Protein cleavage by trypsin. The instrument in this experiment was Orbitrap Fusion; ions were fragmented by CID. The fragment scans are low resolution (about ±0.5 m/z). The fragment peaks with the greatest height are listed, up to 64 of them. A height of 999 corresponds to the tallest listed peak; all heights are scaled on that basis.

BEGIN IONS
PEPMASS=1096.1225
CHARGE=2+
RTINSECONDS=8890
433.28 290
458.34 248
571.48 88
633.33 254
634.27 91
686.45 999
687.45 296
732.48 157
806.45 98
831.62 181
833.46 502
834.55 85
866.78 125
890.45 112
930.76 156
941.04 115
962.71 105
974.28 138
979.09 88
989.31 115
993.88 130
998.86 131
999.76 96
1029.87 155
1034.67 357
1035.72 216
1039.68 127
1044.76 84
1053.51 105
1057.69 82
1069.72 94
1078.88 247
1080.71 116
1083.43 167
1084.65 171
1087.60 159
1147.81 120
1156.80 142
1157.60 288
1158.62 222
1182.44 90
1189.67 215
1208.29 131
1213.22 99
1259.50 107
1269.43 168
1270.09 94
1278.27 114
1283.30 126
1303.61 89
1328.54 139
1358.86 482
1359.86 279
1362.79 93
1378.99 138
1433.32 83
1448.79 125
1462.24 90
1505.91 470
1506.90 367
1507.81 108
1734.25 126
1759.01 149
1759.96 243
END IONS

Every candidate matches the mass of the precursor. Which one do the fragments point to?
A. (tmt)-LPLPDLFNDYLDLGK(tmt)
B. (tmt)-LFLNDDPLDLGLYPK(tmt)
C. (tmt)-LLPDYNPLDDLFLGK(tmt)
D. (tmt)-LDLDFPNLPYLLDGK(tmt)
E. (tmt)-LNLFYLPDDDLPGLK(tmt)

Answer: D

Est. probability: 0.99
Labelled peaks: 433.28 is y_2, 1034.67 is y_7, 1147.81 is y_8, 1358.86 is y_10, 1505.91 is y_11, 458.34 is b_2, 571.48 is b_3, 686.45 is b_4, 833.46 is b_5, 1157.60 is b_8, 1759.01 is b_13, 687.45 is b_4 isotope, 834.55 is b_5 isotope, 1035.72 is y_7 isotope, 1158.62 is b_8 isotope, 1359.86 is y_10 isotope, 1506.90 is y_11 isotope